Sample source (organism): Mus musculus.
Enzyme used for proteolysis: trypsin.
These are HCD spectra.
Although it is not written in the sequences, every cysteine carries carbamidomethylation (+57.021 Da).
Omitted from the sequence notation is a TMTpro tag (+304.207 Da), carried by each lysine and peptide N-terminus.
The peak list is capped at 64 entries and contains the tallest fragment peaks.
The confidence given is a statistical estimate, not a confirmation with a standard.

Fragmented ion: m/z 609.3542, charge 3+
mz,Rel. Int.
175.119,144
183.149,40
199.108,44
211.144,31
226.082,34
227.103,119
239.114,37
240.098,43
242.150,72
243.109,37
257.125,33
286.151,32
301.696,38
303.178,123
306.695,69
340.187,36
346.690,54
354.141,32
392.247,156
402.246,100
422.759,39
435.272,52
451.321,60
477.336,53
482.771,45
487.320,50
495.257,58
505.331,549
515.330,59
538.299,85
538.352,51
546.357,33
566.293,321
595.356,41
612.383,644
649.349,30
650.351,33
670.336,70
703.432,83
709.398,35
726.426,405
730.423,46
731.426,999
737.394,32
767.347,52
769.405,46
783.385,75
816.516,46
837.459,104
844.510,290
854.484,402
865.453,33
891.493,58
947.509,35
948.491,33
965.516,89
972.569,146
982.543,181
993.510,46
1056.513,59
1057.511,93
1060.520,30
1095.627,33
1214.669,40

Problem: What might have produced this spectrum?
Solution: {"SLPELQQNPLVQR": 0.99}

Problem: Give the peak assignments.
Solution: 175.119 y1, 303.178 y2, 402.246 y3, 515.330 y4, 612.383 y5, 306.695 y5++, 726.426 y6, 854.484 y7, 982.543 y8, 1095.627 y9, 392.247 b1, 505.331 b2, 731.426 b4, 844.510 b5, 972.569 b6, 1214.669 b8, 286.151 y2-NH3, 595.356 y5-NH3, 709.398 y6-NH3, 837.459 y7-NH3, 965.516 y8-NH3, 487.320 b2-H2O, 477.336 a2, 703.432 a4, 816.516 a5, 183.149 internal-LP-CO, 199.108 internal-PE-CO, 211.144 internal-LP, 227.103 internal-PE, 242.150 internal-LQ, 243.109 internal-QN, 257.125 internal-QQ, 340.187 internal-LPE

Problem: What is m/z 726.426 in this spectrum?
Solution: m/z 726.426 is assigned as y6, that is, the last 6 residues (NPLVQR), charge 1+.

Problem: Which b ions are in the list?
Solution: b1, b2, b4, b5, b6 and b8.

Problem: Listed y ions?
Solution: y1, y2, y3, y4, y5, y6, y7, y8 and y9.